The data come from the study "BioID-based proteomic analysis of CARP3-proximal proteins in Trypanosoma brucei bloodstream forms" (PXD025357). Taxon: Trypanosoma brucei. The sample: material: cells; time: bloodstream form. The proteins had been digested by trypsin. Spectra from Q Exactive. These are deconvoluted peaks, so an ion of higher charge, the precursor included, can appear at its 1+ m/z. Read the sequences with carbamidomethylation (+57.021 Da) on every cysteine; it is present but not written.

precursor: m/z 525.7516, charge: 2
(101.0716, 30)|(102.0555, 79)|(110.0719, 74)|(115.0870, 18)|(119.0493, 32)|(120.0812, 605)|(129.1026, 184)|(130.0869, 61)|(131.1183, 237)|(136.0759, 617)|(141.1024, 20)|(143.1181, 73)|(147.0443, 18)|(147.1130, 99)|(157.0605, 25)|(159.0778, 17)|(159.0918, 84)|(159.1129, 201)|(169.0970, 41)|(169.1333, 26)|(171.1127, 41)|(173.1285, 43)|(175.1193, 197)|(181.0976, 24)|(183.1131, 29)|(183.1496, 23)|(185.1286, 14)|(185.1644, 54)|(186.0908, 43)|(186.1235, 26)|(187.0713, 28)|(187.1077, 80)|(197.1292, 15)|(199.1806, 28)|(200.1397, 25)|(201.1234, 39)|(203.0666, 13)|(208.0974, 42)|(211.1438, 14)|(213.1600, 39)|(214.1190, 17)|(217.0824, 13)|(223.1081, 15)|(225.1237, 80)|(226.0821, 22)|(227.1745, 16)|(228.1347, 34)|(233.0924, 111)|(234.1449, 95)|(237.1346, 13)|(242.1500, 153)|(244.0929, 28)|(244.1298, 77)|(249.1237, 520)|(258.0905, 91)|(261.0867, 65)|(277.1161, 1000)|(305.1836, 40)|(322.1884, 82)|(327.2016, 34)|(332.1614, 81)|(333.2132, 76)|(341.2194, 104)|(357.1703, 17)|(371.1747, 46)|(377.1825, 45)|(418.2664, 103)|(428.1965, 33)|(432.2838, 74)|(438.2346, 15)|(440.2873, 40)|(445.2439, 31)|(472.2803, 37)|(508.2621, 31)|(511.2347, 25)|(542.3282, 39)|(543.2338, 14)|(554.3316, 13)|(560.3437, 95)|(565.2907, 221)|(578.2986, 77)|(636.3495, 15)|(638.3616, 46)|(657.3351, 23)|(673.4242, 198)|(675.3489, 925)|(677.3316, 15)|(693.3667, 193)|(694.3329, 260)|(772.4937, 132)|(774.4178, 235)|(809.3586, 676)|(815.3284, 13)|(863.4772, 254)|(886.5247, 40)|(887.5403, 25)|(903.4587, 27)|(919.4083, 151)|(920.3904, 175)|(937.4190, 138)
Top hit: LQDEGWFR, 99%
Modifications: none | Formula: C48H67N13O14 | Calculated mass: 1049.4930 Da | Precursor error: -4.2 ppm | Backbone bonds with an ion: 7 of 7 | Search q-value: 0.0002 | Neutral mass: 1049.489 Da | Stretches of unproven order: none
Fragment ions: 101.0716 is imm. Q, 102.0555 is imm. E, 120.0812 is imm. F, 159.0918 is imm. W, 175.1193 is y1, 225.1237 is b2-NH3, 242.1500 is b2, 322.1884 is y2, 508.2621 is y3, 565.2907 is y4, 694.3329 is y5, 809.3586 is y6, 919.4083 is y7-H2O, 920.3904 is y7-NH3, 937.4190 is y7